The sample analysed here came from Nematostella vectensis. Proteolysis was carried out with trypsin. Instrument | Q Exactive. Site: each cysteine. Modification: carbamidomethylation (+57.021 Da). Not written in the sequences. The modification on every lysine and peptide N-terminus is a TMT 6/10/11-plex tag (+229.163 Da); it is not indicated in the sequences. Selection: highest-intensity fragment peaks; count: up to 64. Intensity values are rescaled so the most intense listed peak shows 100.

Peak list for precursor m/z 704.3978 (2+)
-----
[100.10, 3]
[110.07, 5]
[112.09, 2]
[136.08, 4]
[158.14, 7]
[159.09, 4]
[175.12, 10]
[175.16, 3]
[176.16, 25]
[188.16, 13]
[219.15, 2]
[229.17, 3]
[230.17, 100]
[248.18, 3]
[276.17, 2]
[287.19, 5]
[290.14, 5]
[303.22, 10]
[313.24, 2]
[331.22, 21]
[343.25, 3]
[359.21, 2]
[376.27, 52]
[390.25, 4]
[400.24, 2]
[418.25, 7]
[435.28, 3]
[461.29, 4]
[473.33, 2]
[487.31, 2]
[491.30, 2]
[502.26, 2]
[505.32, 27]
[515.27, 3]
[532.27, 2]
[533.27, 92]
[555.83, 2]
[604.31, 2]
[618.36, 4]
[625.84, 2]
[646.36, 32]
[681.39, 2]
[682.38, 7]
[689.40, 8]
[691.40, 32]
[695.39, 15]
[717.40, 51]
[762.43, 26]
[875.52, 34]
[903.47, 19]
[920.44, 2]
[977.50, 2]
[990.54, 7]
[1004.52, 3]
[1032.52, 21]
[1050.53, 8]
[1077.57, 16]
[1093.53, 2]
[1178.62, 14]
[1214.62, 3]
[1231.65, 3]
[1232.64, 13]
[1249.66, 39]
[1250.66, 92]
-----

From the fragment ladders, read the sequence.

Taking the precursor at m/z 704.3978 with its charge of 2+, we get a neutral mass of 1406.781 Da.

y ladder as read from the C-terminus, with water plus a proton (19.018) as the base:
y1 376.27: +357.25 = K(+229.16)
y2 505.32: +129.05 = E
y3 691.40: +186.08 = W
y4 762.43: +71.03 = A
y5 875.52: +113.09 = L/I
y6 990.54: +115.02 = D
y7 1077.57: +87.03 = S
From the last y ion to the whole peptide (MH+): 330.22 = T with the terminal +229.16

b ladder, starting at 1.007 for a proton, read from the N-terminus:
b1 331.22: +330.21 = T with the terminal +229.16
b2 418.25: +87.03 = S
b3 533.27: +115.02 = D
b4 646.36: +113.09 = L/I
b5 717.40: +71.04 = A
b6 903.47: +186.07 = W
b7 1032.52: +129.05 = E
What is left from the last b ion to MH+ less water: 357.26 = K(+229.16)

TSDLAWEK matches; calculated mass 1406.781 Da. Telling L from I takes more than these masses.

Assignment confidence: almost certain, 99%
Interpreted peaks: 230.17 -> tag ion, 533.27 -> b3, 376.27 -> y1, 717.40 -> b5, 875.52 -> y5, 646.36 -> b4, 691.40 -> y3, 505.32 -> y2, 762.43 -> y4, 331.22 -> b1, 1032.52 -> b7, 903.47 -> b6, 1077.57 -> y7, 695.39 -> prec-H2O^2, 303.22 -> a1, 689.40 -> a5, 990.54 -> y6, 418.25 -> b2, 159.09 -> immonium W, 618.36 -> a4, 390.25 -> a2, 515.27 -> b3-H2O, 1004.52 -> a7, 487.31 -> y2-H2O, 400.24 -> b2-H2O